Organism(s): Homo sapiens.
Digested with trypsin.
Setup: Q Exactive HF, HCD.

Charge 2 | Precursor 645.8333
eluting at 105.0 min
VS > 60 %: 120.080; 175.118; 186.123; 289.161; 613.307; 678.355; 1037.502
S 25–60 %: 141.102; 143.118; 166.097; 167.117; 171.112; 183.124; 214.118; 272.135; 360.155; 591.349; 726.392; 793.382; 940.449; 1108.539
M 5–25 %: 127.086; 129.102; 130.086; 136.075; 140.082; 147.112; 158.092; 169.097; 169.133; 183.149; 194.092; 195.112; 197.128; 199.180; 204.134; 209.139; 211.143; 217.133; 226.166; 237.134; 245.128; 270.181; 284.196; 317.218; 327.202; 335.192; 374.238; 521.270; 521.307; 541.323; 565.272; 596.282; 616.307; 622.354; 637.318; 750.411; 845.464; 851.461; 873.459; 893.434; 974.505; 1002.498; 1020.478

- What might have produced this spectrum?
  1. [Delta:H(2)C(2)]-RAPFDLFENR: 90%

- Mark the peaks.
  120.080 (Imm-F), 141.102 (internal AP-CO), 158.092 (y1-NH3), 169.097 (internal AP), 175.118 (y1), 183.124 (b1), 217.133 (internal PF-CO), 226.166 (a2), 237.134 (b2-NH3), 245.128 (internal PF), 272.135 (y2-NH3), 289.161 (y2), 360.155 (internal PFD), 565.272 (y4), 596.282 (b5-NH3), 613.307 (b5), 637.318 (precursor-NH3++), 678.355 (y5), 726.392 (b6), 793.382 (y6), 845.464 (a7), 873.459 (b7), 940.449 (y7), 974.505 (a8), 1002.498 (b8), 1020.478 (y8-NH3), 1037.502 (y8), 1108.539 (y9)

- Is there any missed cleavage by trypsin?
  1 skipped, after R1.

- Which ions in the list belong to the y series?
  y1, y2, y4, y5, y6, y7, y8 and y9.

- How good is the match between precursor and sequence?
  Expected m/z 645.8331; deviation +0.3 ppm.